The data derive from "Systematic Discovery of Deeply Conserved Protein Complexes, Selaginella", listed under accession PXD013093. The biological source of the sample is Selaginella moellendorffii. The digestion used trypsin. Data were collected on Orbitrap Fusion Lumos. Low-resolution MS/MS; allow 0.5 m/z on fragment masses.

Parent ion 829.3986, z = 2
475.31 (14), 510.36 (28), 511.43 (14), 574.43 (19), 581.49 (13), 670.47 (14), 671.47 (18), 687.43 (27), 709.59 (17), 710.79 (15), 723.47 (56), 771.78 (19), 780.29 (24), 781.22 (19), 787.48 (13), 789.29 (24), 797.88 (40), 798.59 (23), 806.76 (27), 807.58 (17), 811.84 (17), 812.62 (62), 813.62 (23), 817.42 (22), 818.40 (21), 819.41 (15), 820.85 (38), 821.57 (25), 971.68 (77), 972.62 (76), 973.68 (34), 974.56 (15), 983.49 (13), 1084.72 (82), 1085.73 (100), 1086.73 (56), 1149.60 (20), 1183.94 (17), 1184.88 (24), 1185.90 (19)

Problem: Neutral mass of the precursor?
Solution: 1656.783 Da, which is the difference m/z − 1.00728 multiplied by 2.

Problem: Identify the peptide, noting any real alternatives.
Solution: VNNM[Oxidation]VLFDQATFDK [secure, 99%]

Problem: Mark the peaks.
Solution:
y4: 510.36
y5: 581.49
y6: 709.59
y8: 971.68
y9: 1084.72
y10: 1183.94
y13++: 780.29
b4: 475.31
b5: 574.43
b6: 687.43
b6-NH3: 670.47
prec-H2O++: 820.85